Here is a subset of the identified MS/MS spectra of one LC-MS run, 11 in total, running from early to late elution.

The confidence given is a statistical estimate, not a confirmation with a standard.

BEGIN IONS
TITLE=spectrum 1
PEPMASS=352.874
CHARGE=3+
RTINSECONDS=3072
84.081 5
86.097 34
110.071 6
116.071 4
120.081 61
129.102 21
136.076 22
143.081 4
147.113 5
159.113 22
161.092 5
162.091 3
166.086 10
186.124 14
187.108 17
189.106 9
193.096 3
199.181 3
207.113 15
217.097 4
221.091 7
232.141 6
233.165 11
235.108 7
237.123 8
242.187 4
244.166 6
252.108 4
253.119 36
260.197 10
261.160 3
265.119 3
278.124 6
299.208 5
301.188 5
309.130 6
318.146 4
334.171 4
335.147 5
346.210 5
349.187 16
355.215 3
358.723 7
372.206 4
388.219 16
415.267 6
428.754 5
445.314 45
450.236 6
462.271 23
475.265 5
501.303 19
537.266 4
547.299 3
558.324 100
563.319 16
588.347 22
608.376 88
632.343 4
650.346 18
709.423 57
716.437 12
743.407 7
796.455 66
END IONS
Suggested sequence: IFSTYGKIK (confidence 0.99)
Mods: none; Formula: C51H81N11O13; Intensity explained: 57%; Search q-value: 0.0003; Source protein: RNA-binding protein with serine-rich domain 1 (Rnps1, Q99M28); Location: 180-188; Cleavage: one end was not made by the enzyme
Marked peaks:
- 608.38: y5
- 796.46: y7
- 120.08: F immonium
- 709.42: y6
- 445.31: y4
- 86.10: L/I immonium
- 462.27: int. YGKI
- 136.08: Y immonium
- 129.10: y1-H2O
- 349.19: int. YGK
- 207.11: int. FS-CO
- 186.12: int. GK
- 233.17: a2
- 260.20: y2
- 237.12: int. TY-CO
- 221.09: int. YG
- 235.11: int. FS
- 450.24: int. TYGK
- 299.21: int. GKI
- 147.11: y1
- 346.21: y6-H2O++
- 84.08: K-NH3 immonium
- 217.10: int. FS-H2O
- 242.19: y2-H2O
- 355.22: y6++
- 261.16: b2
- 265.12: int. TY
- 193.10: int. YG-CO

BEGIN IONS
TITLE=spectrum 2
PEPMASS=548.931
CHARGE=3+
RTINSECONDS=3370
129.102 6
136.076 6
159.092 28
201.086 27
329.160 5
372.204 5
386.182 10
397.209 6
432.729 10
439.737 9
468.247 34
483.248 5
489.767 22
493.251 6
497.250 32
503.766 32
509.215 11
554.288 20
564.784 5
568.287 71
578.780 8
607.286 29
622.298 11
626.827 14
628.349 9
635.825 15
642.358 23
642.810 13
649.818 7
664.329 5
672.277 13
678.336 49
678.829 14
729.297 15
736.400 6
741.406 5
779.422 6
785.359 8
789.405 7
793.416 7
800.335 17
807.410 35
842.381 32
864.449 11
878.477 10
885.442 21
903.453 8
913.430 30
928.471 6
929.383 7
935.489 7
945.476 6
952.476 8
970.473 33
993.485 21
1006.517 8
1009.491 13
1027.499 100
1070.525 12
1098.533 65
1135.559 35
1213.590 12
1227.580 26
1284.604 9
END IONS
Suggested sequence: AAWGKIGGHGAEYGAEA (confidence 0.99)
Mods: none; Formula: C73H105N21O23; Intensity explained: 33%; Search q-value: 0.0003; Cleavage: one end was not made by the enzyme
Marked peaks:
- 568.29: b12++
- 678.34: b14++
- 1135.56: b12
- 468.25: b10++
- 503.77: b11++
- 497.25: b5-NH3
- 159.09: W immonium
- 201.09: y2-H2O
- 878.48: b9
- 386.18: b4
- 439.74: b9++
- 1006.52: b11
- 935.49: b10
- 649.82: b13++
- 136.08: Y immonium
- 372.20: int. WGK
- 329.16: b3
- 741.41: b8

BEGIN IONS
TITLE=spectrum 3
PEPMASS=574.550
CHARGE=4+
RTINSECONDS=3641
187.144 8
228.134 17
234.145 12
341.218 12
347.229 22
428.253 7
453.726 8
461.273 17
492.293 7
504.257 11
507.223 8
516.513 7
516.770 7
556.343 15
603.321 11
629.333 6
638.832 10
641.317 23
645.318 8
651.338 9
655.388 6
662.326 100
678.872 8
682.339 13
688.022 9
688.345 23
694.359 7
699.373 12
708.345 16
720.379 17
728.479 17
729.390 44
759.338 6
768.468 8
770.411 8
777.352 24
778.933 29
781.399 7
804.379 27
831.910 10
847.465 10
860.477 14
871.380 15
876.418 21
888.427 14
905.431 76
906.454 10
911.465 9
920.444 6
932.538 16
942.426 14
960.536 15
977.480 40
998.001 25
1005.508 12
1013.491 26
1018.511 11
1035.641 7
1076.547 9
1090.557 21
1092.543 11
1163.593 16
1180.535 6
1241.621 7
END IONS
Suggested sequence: LSVGKYRGTAGDALTYHNGWK via the M+1 peak (confidence 0.90)
Mods: none; Formula: C103H156N30O30; Intensity explained: 21%; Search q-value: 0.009; Source protein: Tenascin-N (Tnn, Q80Z71); Location: 1451-1471
Marked peaks:
- 905.43: y7
- 804.38: y6
- 998.00: y18++
- 641.32: y5
- 708.35: y13-H2O++
- 1018.51: y8
- 603.32: b12++
- 504.26: y4
- 638.83: b13++

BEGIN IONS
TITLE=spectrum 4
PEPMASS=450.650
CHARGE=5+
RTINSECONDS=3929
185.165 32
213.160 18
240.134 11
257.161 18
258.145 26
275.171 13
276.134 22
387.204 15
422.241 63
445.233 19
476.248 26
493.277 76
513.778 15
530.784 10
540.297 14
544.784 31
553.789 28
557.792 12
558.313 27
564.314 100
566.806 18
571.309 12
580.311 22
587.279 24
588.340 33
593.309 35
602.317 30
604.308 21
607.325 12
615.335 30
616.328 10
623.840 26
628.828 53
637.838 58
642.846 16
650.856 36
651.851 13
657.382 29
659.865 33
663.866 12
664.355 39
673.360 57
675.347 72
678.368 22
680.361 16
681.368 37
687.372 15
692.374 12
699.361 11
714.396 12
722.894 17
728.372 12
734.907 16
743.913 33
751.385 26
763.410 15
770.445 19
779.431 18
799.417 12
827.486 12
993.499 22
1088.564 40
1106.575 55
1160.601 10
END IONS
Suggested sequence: IVLGHHLGKDFTPAAQAAFQK (confidence 0.99)
Mods: none; Formula: C104H161N29O27; Intensity explained: 40%; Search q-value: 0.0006; Cleavage: one end was not made by the enzyme
Marked peaks:
- 564.31: y5
- 493.28: y4
- 675.35: y6-NH3
- 422.24: y3
- 650.86: b12-H2O++
- 659.87: b12++
- 743.91: b14++
- 185.17: a2
- 657.38: b6
- 476.25: y4-NH3
- 258.15: y2-NH3
- 445.23: int. LGHH
- 213.16: b2
- 779.43: b15++
- 257.16: y2-H2O
- 734.91: b14-H2O++
- 763.41: y7
- 275.17: y2
- 692.37: y6
- 827.49: b8
- 240.13: int. PAA

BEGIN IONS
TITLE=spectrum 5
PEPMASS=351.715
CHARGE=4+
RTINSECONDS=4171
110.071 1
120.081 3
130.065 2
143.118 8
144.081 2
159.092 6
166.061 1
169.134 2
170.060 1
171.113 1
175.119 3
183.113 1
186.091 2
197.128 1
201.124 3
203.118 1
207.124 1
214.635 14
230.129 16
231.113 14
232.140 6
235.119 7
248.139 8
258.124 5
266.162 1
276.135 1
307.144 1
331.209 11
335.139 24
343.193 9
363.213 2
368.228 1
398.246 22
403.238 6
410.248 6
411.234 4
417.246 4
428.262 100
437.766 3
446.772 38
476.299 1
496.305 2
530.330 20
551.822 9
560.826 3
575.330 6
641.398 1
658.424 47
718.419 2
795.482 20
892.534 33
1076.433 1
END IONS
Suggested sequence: IGIEVPHKLLER (confidence 0.99)
Mods: none; Formula: C64H110N18O17; Intensity explained: 49%; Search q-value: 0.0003; Source protein: Sarcalumenin (Srl, Q7TQ48); Location: 173-184; Cleavage: one end was not made by the enzyme
Marked peaks:
- 658.42: y5
- 446.77: y7++
- 892.53: y7
- 398.25: y6++
- 795.48: y6
- 530.33: y4
- 331.21: y8+++
- 551.82: y9-H2O++
- 143.12: a2
- 235.12: int. PH
- 417.25: y3
- 560.83: y9++
- 175.12: y1
- 169.13: int. VP-CO
- 496.31: y8++
- 363.21: int. PHK
- 207.12: int. PH-CO
- 476.30: int. PHKL
- 266.16: int. HK
- 171.11: b2
- 197.13: int. VP
- 110.07: H immonium
- 641.40: y5-NH3

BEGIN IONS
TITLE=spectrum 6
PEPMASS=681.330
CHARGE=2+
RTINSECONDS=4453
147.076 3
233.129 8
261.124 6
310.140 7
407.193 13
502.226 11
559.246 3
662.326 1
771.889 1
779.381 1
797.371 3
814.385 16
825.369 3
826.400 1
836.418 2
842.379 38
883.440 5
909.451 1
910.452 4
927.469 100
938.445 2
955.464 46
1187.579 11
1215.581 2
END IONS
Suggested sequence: TREDGPWIPYQ (confidence 0.99)
Mods: none; Formula: C62H88N16O19; Intensity explained: 92%; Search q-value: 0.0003; Source protein: Laminin subunit gamma-1 (Lamc1, P02468); Location: 164-174; Cleavage: one end was not made by the enzyme
Marked peaks:
- 927.47: a8
- 955.46: b8
- 842.38: b7
- 814.39: a7
- 407.19: y3
- 1187.58: a10
- 502.23: b4
- 233.13: int. PY-CO
- 310.14: y2
- 261.12: int. PY
- 559.25: b5
- 147.08: y1
- 1215.58: b10
- 938.45: b8-NH3

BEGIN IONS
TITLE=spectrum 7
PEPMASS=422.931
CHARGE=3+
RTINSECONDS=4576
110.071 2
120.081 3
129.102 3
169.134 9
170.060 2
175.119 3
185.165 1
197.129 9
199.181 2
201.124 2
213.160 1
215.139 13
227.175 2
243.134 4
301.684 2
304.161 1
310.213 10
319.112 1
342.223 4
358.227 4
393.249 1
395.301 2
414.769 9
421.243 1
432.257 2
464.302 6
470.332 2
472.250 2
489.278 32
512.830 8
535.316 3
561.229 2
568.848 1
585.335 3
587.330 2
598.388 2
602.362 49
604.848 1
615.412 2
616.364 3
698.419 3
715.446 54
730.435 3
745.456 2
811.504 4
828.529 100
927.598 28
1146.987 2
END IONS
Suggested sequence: LEPVLLLGKER (confidence 0.99)
Mods: none; Formula: C58H103N15O16; Intensity explained: 91%; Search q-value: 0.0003; Source protein: Small ribosomal subunit protein uS9 (Rps16, P14131); Location: 52-62; Cleavage: one end was not made by the enzyme
Marked peaks:
- 828.53: y7
- 715.45: y6
- 602.36: y5
- 489.28: y4
- 927.60: y8
- 215.14: a2
- 310.21: int. PVL
- 169.13: int. PV-CO
- 197.13: int. PV
- 414.77: y7++
- 512.83: y9++
- 464.30: y8++
- 243.13: b2
- 342.22: y9+++
- 811.50: y7-NH3
- 358.23: y6++
- 585.34: y5-NH3
- 175.12: y1
- 698.42: y6-NH3
- 199.18: int. LL-CO
- 432.26: y3
- 472.25: y4-NH3
- 301.68: y5++
- 227.18: int. LL
- 421.24: b4-H2O
- 304.16: y2
- 213.16: int. VL
- 185.17: int. VL-CO

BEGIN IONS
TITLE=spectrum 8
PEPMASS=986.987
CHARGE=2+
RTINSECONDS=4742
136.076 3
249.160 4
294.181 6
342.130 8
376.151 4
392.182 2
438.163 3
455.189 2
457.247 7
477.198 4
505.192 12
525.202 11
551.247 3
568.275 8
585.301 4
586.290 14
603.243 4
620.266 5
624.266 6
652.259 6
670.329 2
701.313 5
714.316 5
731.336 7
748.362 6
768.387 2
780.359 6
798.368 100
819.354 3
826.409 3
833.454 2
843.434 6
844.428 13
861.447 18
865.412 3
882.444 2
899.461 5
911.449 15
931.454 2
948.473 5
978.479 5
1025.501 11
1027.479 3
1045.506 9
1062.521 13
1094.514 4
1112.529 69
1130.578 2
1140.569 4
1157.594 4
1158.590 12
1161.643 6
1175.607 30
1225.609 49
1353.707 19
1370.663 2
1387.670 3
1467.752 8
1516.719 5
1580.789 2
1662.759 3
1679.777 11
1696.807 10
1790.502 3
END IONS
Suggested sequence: YLDNNKISNIPDEYFK (confidence 0.99)
Mods: none; Formula: C90H133N21O29; Intensity explained: 87%; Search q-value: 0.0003; Source protein: Lumican (Lum, P51885); Location: 211-226; Cleavage: one end was not made by the enzyme
Marked peaks:
- 798.37: y6
- 1112.53: y9
- 1225.61: y10
- 1175.61: b10
- 1353.71: y11
- 861.45: b7
- 911.45: y7
- 586.29: y4
- 844.43: b7-NH3
- 1062.52: b9
- 1158.59: b10-NH3
- 505.19: int. PDEY
- 1679.78: b14
- 1025.50: y8
- 1696.81: y14
- 1045.51: b9-NH3
- 342.13: int. PDE
- 568.28: y4-H2O
- 1467.75: y12
- 457.25: y3
- 731.34: b6-NH3
- 294.18: y2
- 780.36: y6-H2O
- 652.26: int. PDEYF
- 843.43: b7-H2O
- 748.36: b6
- 1516.72: b13
- 620.27: b5
- 948.47: b8
- 701.31: y5
- 978.48: precursor-NH3++
- 1094.51: y9-H2O
- 249.16: a2
- 603.24: b5-NH3
- 1157.59: b10-H2O
- 1387.67: b12
- 1662.76: b14-NH3
- 136.08: Y immonium
- 931.45: b8-NH3
- 833.45: a7
- 392.18: b3
- 1370.66: b12-NH3

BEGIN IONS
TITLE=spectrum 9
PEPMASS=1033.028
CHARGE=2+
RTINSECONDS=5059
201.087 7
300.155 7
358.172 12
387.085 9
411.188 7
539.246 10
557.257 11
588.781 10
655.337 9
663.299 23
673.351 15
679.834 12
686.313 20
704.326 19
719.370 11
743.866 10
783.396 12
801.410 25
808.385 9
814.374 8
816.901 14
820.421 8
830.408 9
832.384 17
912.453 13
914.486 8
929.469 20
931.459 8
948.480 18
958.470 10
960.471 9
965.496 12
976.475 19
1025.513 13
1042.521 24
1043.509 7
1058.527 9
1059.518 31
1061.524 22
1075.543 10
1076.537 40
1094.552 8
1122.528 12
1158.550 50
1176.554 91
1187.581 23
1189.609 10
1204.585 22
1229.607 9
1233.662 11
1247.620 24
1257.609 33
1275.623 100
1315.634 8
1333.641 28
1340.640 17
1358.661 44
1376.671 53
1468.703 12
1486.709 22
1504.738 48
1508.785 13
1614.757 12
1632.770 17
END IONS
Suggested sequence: EAVEQFQKTDVTQQLSTL (confidence 0.99)
Mods: none; Formula: C89H145N23O33; Intensity explained: 58%; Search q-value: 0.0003; Source protein: Apolipoprotein A-IV (Apoa4, P06728); Location: 44-61; Cleavage: one end was not made by the enzyme
Marked peaks:
- 1275.62: b11
- 1176.55: b10
- 1376.67: b12
- 1158.55: b10-H2O
- 1504.74: b13
- 1358.66: b12-H2O
- 1257.61: b11-H2O
- 1247.62: a11
- 1486.71: b13-H2O
- 1061.52: b9
- 686.31: b6-H2O
- 704.33: b6
- 832.38: b7
- 816.90: b14++
- 1508.79: y13
- 679.83: b12-H2O++
- 358.17: int. TQQ
- 557.26: b5
- 1233.66: y11
- 958.47: b17-H2O++
- 743.87: b13-H2O++
- 588.78: b10++
- 539.25: b5-H2O
- 960.47: b8
- 808.39: b14-NH3++
- 814.37: b7-H2O
- 411.19: b4-H2O
- 1043.51: b9-H2O
- 201.09: b2
- 300.16: b3

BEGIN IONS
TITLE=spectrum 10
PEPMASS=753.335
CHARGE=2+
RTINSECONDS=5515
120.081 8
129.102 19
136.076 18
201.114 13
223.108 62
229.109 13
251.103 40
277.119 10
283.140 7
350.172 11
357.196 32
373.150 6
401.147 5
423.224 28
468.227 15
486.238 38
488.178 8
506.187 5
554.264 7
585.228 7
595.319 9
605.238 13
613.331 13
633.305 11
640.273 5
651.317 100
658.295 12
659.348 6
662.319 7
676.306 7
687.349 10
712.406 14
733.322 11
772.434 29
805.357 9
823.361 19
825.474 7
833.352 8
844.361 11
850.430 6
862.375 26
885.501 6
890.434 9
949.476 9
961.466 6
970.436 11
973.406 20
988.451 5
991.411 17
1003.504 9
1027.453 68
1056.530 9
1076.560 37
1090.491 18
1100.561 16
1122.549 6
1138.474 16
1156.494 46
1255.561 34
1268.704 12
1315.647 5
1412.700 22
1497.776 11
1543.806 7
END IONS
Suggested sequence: SYVEGFGDPMKEF (confidence 0.99)
Mods: none; Formula: C69H96N14O22S; Intensity explained: 53%; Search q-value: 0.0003; Source protein: Tenascin-N (Tnn, Q80Z71); Location: 1390-1402; Cleavage: one end was not made by the enzyme
Marked peaks:
- 651.32: y5
- 1027.45: y9
- 223.11: a2
- 1156.49: y10
- 251.10: b2
- 486.24: int. PMKE
- 1255.56: y11
- 357.20: int. PMK
- 423.22: y3
- 823.36: y7
- 136.08: Y immonium
- 1138.47: y10-H2O
- 350.17: b3
- 970.44: y8
- 633.31: y5-H2O
- 277.12: y2-H2O
- 805.36: y7-H2O
- 120.08: F immonium
- 554.26: y4
- 401.15: int. GDPM

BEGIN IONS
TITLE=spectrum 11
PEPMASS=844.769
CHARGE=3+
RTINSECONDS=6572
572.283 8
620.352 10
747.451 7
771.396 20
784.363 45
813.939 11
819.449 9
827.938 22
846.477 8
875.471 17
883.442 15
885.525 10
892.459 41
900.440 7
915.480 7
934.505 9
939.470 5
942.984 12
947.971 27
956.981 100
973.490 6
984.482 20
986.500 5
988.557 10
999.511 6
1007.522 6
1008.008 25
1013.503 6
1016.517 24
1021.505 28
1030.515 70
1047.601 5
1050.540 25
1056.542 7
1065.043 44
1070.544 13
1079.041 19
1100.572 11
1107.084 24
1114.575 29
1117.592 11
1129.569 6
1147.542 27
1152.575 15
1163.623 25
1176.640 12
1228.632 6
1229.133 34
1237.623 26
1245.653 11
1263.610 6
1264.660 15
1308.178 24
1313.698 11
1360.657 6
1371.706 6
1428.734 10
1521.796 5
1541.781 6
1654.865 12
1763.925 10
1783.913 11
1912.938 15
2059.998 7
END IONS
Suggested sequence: LSNLQQLHLEHNNLEEFPFPL (confidence 0.99)
Mods: none; Formula: C116H174N30O34; Intensity explained: 40%; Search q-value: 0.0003; Source protein: Osteomodulin (Omd, O35103); Location: 140-160; Cleavage: one end was not made by the enzyme
Marked peaks:
- 956.98: b16++
- 1030.52: b17++
- 892.46: b15++
- 1021.51: b17-H2O++
- 947.97: b16-H2O++
- 827.94: b14++
- 771.40: b13++
- 1079.04: b18++
- 1912.94: b16
- 1152.58: b19++
- 1654.87: b14
- 1176.64: b10
- 1100.57: y18-H2O++
- 1783.91: b15
- 1313.70: b11
- 934.51: b8
- 1541.78: b13
- 1047.60: b9

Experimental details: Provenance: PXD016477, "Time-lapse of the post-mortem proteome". Taxon: Mus musculus. This study follows the proteome of the mouse mandible (dentary) through post-mortem time to see which cellular pathways persist or change after death. Dentaries from adult male mice kept at 21 °C after death were collected at 1, 3, 6, 24, 96, 168 and 720 h post-mortem, with three or four dentaries per time point, and compared by label-free spectral counting. Digest: trypsin. These spectra were measured on Q Exactive.